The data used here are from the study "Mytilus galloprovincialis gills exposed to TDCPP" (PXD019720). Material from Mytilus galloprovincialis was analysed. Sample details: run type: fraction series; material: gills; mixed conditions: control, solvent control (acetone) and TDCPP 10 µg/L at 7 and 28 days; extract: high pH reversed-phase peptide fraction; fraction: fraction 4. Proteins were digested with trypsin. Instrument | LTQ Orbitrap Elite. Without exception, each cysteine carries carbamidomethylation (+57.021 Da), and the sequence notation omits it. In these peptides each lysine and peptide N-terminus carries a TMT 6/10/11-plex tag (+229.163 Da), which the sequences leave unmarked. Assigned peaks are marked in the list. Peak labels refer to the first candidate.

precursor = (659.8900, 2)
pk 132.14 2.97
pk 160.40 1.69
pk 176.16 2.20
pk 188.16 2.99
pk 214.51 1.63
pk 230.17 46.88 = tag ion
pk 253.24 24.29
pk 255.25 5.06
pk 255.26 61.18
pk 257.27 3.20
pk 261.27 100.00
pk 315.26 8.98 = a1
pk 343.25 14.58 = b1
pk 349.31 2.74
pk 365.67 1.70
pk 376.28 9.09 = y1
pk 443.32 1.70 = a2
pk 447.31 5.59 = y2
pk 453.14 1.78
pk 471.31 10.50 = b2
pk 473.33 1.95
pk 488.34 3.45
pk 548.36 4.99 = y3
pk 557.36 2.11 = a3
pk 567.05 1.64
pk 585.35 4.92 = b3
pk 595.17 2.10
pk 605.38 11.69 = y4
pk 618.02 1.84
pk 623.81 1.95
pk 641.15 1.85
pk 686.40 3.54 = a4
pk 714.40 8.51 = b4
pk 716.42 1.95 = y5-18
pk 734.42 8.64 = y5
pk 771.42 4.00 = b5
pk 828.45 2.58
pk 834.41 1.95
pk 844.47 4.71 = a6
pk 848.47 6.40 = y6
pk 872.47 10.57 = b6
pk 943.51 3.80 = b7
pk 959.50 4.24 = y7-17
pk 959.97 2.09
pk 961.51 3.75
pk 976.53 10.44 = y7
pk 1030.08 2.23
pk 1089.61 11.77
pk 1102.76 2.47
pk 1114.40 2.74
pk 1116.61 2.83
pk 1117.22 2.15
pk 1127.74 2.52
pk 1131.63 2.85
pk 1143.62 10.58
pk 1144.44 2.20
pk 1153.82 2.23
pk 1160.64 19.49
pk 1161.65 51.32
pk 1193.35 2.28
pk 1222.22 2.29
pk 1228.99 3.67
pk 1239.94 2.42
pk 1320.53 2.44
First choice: LQNEGTAK, 99%
Monoisotopic mass: 1317.7658 Da | Precursor error: -0.3 ppm | Explained intensity: 34% | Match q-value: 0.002 | Source protein: Uncharacterized protein (MGAL_10B086648, A0A8B6DSF9) | Protein positions: 19-26 | Taxon: Mytilus galloprovincialis | Precursor neutral mass: 1317.765 Da | Order not fixed by the main ion series: none